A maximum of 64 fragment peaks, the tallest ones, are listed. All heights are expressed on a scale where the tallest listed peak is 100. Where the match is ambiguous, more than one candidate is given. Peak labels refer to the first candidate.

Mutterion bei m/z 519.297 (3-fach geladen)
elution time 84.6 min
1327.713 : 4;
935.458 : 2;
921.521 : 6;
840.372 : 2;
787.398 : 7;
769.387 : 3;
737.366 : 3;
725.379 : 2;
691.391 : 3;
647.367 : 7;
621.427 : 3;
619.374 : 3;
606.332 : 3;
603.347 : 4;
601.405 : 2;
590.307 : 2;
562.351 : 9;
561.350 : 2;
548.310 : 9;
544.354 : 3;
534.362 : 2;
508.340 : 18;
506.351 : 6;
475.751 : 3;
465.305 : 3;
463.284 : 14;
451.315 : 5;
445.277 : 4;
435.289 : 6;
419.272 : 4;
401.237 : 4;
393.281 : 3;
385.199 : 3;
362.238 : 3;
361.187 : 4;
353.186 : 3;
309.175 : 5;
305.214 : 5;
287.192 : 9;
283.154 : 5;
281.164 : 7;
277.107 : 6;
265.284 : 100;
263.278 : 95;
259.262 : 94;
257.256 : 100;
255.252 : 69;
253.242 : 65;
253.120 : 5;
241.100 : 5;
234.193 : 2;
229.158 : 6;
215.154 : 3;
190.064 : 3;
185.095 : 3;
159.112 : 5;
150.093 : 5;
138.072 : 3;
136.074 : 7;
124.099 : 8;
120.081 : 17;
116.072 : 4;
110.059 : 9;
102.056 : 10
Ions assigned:
imm E: 102.06
whole tag: 305.21
b1: 362.24
a2: 435.29
b2-H2O: 445.28
y1: 451.32
b2: 463.28
y2: 508.34
a3: 534.36
b3: 562.35
y3: 621.43
b4: 691.39
b6: 935.46
Proposed sequence: [+304.2071]-GTVEEDLGK[+304.2071] (good, 90%)
PTMs: a TMTpro tag on the N-terminus and a TMTpro tag on K9
Calculated mass: 1554.8750 Da
Intensity explained: 10%
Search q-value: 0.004
Cleavage: one end was not made by the enzyme
Order taken from the database: E5-D6

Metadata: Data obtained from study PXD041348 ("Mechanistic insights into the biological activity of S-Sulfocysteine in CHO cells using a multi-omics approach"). The sample comes from Cricetulus griseus. Conditions of this sample: run type: fraction series; strain: CHO-K1 GS; material: cells; extract: tryptic peptides, high pH reversed-phase fraction; fraction: fraction 1. The proteins were cleaved with trypsin. Instrument for these spectra: timsTOF Pro.